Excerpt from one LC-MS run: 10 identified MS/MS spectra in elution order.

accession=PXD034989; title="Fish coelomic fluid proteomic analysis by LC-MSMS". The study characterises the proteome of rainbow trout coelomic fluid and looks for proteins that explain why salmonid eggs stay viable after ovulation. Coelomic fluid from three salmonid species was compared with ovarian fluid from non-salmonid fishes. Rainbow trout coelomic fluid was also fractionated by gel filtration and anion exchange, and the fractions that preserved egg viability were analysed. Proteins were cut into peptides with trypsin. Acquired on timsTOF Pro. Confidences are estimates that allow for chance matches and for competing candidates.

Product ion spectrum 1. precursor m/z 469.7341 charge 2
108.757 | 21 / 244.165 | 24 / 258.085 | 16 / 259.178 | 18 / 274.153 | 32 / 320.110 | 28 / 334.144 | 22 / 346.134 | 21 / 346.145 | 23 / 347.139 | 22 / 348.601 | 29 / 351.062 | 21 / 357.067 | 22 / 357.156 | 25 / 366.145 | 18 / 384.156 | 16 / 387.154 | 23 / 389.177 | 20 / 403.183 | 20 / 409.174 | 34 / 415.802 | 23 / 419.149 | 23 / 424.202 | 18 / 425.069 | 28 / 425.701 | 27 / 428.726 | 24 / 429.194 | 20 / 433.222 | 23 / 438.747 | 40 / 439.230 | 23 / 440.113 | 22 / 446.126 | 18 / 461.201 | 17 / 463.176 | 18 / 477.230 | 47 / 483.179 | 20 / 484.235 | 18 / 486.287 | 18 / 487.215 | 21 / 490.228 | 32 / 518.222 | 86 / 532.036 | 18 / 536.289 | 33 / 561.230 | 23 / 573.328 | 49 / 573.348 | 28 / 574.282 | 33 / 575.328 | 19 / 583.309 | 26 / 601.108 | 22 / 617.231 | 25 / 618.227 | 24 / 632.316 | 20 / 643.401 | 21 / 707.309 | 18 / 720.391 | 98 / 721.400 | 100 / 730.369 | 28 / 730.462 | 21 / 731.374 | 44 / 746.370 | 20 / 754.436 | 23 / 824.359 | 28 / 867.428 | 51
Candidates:
1. AM[Oxidation]FSELPK (prob. 95%)
Modifications: oxidation on M2; Theoretical neutral mass: 937.4579 Da
What each peak is:
- 244.165: y2
- 486.287: y4
- 573.328: y5
- 720.391: y6
- 867.428: y7
- 366.145: b3
- 425.701: y7-NH3++
- 518.222: b5-CH4SO

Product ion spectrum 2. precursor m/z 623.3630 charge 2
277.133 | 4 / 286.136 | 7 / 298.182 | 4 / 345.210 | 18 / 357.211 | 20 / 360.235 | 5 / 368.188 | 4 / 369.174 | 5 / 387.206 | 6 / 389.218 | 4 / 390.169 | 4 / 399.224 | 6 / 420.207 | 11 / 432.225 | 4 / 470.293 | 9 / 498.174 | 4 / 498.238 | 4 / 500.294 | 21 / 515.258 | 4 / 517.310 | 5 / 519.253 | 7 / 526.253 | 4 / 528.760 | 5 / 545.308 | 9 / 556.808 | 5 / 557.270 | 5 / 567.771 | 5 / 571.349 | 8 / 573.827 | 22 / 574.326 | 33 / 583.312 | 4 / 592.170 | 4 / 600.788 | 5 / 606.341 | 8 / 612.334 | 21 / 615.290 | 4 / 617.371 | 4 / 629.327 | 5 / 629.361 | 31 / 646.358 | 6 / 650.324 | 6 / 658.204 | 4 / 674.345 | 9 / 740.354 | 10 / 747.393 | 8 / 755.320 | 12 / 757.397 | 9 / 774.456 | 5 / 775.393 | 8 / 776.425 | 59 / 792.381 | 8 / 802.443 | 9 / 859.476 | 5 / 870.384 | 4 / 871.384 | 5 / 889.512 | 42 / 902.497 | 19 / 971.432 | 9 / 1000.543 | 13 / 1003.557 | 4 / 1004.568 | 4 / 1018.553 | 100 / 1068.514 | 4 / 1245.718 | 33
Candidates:
1. VKELFQGVTPK (prob. 99%)
Modifications: none; Theoretical neutral mass: 1244.7129 Da
What each peak is:
- 345.210: y3
- 629.361: y6
- 776.425: y7
- 889.512: y8
- 1018.553: y9
- 573.827: y10++
- 357.211: b3
- 470.293: b4
- 617.371: b5
- 802.443: b7
- 612.334: y6-NH3
- 1000.543: y9-H2O
- 1245.718: precursor
- 389.218: internal-LFQ
- 432.225: internal-FQGV

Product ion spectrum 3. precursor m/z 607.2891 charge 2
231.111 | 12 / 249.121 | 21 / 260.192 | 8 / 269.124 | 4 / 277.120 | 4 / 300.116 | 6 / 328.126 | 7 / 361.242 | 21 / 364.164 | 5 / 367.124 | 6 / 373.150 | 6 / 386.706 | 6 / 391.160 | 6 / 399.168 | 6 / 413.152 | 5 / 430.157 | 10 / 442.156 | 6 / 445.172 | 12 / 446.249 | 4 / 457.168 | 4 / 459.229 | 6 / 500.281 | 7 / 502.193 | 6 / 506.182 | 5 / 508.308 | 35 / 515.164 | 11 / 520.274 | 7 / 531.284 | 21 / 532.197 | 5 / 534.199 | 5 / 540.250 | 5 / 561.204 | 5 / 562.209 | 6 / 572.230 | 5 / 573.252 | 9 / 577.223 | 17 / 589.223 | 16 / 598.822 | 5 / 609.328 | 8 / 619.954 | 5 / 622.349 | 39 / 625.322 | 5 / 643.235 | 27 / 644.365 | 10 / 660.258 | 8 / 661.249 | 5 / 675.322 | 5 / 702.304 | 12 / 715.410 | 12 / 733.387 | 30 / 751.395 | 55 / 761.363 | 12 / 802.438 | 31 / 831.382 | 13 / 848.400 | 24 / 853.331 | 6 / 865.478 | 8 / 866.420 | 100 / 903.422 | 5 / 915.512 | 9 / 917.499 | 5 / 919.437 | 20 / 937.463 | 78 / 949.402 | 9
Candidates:
1. EFADENFTLK (prob. 99%)
Modifications: none; Theoretical neutral mass: 1212.5663 Da
What each peak is:
- 260.192: y2
- 361.242: y3
- 508.308: y4
- 622.349: y5
- 751.395: y6
- 866.420: y7
- 937.463: y8
- 277.120: b2
- 853.331: b7
- 733.387: y6-H2O
- 848.400: y7-H2O
- 919.437: y8-H2O
- 445.172: b4-H2O
- 249.121: a2
- 373.150: internal-ENF-H2O
- 391.160: internal-ENF
- 430.157: internal-ADEN
- 506.182: internal-DENF

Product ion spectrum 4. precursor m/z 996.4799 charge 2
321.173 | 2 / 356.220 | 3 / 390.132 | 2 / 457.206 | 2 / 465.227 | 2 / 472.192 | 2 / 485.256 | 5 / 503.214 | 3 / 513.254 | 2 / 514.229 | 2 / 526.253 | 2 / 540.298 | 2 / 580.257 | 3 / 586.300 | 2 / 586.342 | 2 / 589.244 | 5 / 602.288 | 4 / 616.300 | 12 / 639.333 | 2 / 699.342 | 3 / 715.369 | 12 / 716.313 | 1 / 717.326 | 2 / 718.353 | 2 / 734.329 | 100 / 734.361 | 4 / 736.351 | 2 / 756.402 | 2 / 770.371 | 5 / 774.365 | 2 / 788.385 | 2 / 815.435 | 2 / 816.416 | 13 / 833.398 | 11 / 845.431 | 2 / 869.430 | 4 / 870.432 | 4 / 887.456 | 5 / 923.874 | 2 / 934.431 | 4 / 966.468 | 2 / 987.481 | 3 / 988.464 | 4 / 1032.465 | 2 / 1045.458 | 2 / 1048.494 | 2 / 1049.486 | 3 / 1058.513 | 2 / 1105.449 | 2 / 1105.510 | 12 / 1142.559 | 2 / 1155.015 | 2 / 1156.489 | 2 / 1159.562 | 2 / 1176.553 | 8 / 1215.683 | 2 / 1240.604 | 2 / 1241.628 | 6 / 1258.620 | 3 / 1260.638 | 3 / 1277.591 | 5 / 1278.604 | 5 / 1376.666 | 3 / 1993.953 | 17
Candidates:
1. ILEEMVTAGNTVPGDGSSSK (prob. 99%)
Modifications: none; Theoretical neutral mass: 1990.9517 Da
What each peak is:
- 321.173: y3
- 465.227: y5
- 580.257: y6
- 734.329: y8
- 833.398: y9
- 934.431: y10
- 1048.494: y11
- 1105.510: y12
- 1176.553: y13
- 1277.591: y14
- 1376.666: y15
- 356.220: b3
- 485.256: b4
- 616.300: b5
- 715.369: b6
- 816.416: b7
- 887.456: b8
- 1058.513: b10
- 1159.562: b11
- 1258.620: b12
- 716.313: y8-H2O
- 869.430: b8-H2O
- 1240.604: b12-H2O
- 987.481: precursor-H2O++
- 390.132: internal-EEM
- 503.214: internal-LEEM
- 870.432: b8-H2O M+1
- 1278.604: y14 M+1

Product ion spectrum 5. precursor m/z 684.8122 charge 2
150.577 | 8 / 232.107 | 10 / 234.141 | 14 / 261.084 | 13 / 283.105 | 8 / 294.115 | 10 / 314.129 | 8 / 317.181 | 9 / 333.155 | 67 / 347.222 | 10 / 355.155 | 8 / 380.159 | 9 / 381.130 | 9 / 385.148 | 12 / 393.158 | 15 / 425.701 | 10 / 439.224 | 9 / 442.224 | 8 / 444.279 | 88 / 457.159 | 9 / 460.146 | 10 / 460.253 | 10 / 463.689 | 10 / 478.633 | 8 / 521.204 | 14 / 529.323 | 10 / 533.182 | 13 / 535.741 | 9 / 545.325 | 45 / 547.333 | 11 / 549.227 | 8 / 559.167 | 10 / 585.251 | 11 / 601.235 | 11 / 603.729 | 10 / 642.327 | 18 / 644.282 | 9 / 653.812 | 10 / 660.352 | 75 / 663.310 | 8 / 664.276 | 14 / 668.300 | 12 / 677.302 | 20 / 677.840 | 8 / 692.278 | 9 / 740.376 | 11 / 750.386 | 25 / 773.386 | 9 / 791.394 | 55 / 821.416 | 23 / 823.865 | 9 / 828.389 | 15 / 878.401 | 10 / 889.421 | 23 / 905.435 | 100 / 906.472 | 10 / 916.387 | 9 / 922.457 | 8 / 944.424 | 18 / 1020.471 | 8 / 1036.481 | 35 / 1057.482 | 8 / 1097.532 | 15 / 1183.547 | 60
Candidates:
1. GQFMNMDTPLSK (prob. 99%)
Modifications: none; Theoretical neutral mass: 1367.6214 Da
What each peak is:
- 234.141: y2
- 347.222: y3
- 444.279: y4
- 545.325: y5
- 660.352: y6
- 791.394: y7
- 905.435: y8
- 1036.481: y9
- 1183.547: y10
- 333.155: b3
- 773.386: y7-H2O
- 393.158: internal-FMN

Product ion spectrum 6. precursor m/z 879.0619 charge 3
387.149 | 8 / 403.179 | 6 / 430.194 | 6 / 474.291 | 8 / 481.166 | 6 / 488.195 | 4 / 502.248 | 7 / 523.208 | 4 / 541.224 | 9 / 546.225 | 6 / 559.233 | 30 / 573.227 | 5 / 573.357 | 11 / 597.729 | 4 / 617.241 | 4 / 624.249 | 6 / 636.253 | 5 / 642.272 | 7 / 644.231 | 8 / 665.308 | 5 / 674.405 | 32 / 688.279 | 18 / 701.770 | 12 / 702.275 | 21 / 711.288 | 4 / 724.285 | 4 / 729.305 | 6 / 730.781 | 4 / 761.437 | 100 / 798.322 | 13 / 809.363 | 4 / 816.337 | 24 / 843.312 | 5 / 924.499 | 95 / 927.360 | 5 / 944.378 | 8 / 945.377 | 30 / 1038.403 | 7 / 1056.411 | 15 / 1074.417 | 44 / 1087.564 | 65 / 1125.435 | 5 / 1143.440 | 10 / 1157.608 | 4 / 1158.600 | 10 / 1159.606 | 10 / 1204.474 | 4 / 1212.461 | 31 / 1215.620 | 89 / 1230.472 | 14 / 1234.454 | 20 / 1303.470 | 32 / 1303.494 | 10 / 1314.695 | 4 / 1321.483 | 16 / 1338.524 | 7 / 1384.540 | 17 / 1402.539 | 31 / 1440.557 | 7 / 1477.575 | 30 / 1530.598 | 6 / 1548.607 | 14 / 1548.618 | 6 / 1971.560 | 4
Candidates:
1. SSGPTEEQEEC[Carbamidomethyl]SVGAYYSTVDVIK (prob. 99%)
Modifications: carbamidomethylation on C11; Theoretical neutral mass: 2634.1643 Da
What each peak is:
- 474.291: y4
- 573.357: y5
- 674.405: y6
- 761.437: y7
- 924.499: y8
- 1087.564: y9
- 1158.600: y10
- 1215.620: y11
- 1314.695: y12
- 430.194: b5
- 559.233: b6
- 688.279: b7
- 816.337: b8
- 945.377: b9
- 1074.417: b10
- 1234.454: b11
- 1321.483: b12
- 1477.575: b14
- 1548.607: b15
- 541.224: b6-H2O
- 798.322: b8-H2O
- 927.360: b9-H2O
- 1056.411: b10-H2O
- 1303.470: b12-H2O
- 1402.539: b13-H2O
- 1530.598: b15-H2O
- 387.149: internal-EEQ
- 403.179: internal-STVD
- 488.195: internal-TEEQ
- 1159.606: y10 M+1

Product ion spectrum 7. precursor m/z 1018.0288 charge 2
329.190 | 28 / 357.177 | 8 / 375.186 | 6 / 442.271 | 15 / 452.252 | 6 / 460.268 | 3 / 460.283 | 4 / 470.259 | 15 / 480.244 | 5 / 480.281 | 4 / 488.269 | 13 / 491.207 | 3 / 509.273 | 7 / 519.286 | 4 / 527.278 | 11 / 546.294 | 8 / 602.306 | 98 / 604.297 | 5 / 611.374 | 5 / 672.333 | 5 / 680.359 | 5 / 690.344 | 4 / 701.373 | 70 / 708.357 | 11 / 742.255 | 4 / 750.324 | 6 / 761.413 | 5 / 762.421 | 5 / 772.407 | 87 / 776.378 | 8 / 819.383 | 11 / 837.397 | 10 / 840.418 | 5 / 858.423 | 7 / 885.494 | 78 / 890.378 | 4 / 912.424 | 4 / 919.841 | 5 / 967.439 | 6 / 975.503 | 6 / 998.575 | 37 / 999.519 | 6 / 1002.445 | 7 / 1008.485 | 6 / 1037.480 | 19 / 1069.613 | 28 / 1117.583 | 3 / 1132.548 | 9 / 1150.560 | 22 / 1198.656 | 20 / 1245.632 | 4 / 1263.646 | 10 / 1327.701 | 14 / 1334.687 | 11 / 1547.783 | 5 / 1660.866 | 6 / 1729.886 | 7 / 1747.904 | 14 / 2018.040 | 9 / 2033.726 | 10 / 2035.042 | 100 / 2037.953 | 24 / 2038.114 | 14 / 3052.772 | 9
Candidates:
1. SSISLGYEEALLAVC[Carbamidomethyl]LPGR (prob. 99%)
Modifications: carbamidomethylation on C15; Theoretical neutral mass: 2034.0456 Da
What each peak is:
- 329.190: y3
- 442.271: y4
- 602.306: y5
- 701.373: y6
- 772.407: y7
- 885.494: y8
- 998.575: y9
- 1069.613: y10
- 1198.656: y11
- 1327.701: y12
- 1547.783: y14
- 1660.866: y15
- 1747.904: y16
- 375.186: b4
- 488.269: b5
- 708.357: b7
- 837.397: b8
- 1037.480: b10
- 1150.560: b11
- 1263.646: b12
- 1334.687: b13
- 1729.886: y16-H2O
- 357.177: b4-H2O
- 470.259: b5-H2O
- 527.278: b6-H2O
- 690.344: b7-H2O
- 819.383: b8-H2O
- 1132.548: b11-H2O
- 1245.632: b12-H2O
- 680.359: a7
- 2035.042: precursor

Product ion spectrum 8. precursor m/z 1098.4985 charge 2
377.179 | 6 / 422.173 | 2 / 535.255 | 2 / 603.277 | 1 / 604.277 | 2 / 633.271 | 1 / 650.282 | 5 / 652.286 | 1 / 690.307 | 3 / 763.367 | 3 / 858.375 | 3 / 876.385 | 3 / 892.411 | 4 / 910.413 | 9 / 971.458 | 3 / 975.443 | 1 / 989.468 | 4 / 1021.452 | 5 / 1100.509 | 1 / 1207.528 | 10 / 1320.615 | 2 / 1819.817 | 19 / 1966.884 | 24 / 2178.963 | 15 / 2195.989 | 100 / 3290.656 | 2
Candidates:
1. TQFPESWLWEEIDLC[Carbamidomethyl]DK (prob. 99%)
Modifications: carbamidomethylation on C15; Theoretical neutral mass: 2194.9881 Da
What each peak is:
- 422.173: y3
- 535.255: y4
- 650.282: y5
- 763.367: y6
- 892.411: y7
- 1021.452: y8
- 1207.528: y9
- 604.277: y9++
- 1320.615: y10
- 1819.817: y14
- 910.413: y14++
- 1966.884: y15
- 377.179: b3
- 603.277: b5
- 690.307: b6
- 876.385: b7
- 989.468: b8
- 975.443: y15-NH3++
- 858.375: b7-H2O
- 971.458: b8-H2O
- 2195.989: precursor

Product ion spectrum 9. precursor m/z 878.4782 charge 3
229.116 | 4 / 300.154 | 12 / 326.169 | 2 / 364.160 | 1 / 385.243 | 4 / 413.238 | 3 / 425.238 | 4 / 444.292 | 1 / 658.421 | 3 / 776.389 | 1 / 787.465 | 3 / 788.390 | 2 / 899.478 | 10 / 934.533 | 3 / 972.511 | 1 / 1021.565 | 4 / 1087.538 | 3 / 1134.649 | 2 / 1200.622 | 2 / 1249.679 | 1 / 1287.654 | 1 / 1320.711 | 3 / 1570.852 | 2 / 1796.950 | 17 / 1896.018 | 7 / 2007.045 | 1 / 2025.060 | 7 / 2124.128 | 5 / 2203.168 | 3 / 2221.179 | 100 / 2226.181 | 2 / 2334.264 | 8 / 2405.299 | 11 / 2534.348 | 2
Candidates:
1. VEALPVEVPEHIADLSFETLAVVR (prob. 99%)
Modifications: none; Theoretical neutral mass: 2632.4112 Da
What each peak is:
- 444.292: y4
- 658.421: y6
- 787.465: y7
- 1021.565: y9
- 1134.649: y10
- 1249.679: y11
- 1320.711: y12
- 1570.852: y14
- 1796.950: y16
- 1896.018: y17
- 2025.060: y18
- 2124.128: y19
- 2221.179: y20
- 2334.264: y21
- 2405.299: y22
- 2534.348: y23
- 229.116: b2
- 300.154: b3
- 413.238: b4
- 1200.622: b11
- 2007.045: y18-H2O
- 2203.168: y20-H2O
- 385.243: a4
- 326.169: internal-PVE
- 364.160: internal-PEH
- 425.238: internal-PVEV

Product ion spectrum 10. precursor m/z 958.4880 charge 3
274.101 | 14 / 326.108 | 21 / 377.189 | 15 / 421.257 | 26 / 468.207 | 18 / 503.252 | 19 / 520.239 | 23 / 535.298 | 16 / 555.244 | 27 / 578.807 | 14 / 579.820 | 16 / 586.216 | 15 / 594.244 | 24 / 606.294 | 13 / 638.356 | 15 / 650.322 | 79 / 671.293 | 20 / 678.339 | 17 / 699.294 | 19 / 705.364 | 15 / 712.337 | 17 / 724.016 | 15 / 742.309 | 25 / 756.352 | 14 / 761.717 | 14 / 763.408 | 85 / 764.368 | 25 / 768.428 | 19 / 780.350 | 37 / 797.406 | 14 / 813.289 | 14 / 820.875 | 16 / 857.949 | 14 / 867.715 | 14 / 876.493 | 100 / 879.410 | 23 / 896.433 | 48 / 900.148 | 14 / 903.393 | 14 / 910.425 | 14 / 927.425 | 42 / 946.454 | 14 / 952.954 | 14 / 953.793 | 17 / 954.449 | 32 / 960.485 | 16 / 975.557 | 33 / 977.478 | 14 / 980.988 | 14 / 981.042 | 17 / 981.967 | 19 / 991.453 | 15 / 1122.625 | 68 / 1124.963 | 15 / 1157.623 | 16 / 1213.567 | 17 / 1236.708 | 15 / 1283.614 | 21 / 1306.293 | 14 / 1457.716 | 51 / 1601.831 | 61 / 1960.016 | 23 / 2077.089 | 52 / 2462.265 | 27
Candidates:
1. [Gln->pyro-Glu]-QIDAGSGSVVGVNNNNEIFVLIDNVFR (prob. 90%)
Modifications: cyclisation to pyroglutamate on the N-terminus; Theoretical neutral mass: 2872.4355 Da
What each peak is:
- 421.257: y3
- 535.298: y4
- 650.322: y5
- 763.408: y6
- 876.493: y7
- 975.557: y8
- 1122.625: y9
- 468.207: b5
- 555.244: b6
- 699.294: b8
- 954.449: b11
- 594.244: b7-H2O
- 780.350: b9-H2O
- 879.410: b10-H2O
- 671.293: a8